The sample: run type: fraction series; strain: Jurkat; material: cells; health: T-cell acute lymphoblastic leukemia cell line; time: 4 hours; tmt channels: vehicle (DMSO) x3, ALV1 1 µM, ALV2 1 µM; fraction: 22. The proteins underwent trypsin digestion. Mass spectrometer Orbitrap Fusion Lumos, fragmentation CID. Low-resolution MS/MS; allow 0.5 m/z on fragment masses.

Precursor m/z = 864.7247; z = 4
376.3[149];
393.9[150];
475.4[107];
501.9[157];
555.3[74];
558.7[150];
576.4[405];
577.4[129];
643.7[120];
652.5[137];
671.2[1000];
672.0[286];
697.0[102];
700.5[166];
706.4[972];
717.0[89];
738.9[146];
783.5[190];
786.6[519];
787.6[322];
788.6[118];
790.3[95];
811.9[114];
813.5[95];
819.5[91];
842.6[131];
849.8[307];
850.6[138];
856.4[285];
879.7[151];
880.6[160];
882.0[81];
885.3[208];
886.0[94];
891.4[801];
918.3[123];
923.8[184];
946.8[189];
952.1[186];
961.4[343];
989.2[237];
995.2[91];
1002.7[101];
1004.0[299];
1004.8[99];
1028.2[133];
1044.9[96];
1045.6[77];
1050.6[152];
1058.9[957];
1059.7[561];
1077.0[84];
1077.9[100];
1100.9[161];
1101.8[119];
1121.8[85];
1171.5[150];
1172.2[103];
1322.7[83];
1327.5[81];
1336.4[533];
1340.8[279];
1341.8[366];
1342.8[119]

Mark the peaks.
376.3  y1
393.9  y5++
475.4  y2
501.9  b7++ or y7++
576.4  y3
577.4  y3 iso1
652.5  b10++
671.2  y11++
706.4  b15+++
786.6  y5
787.6  y5 iso1
811.9  b13++
849.8  y12++
918.3  y13++
946.8  y14++
1002.7  y7
1004.0  y15++
1058.9  b15++
1171.5  y18++
1322.7  y11-H2O
1340.8  y11

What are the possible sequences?
1) [+229.1629]-RSEAEEAITSFNGHK[+229.1629]PPGSSEPITVK[+229.1629] (almost certain)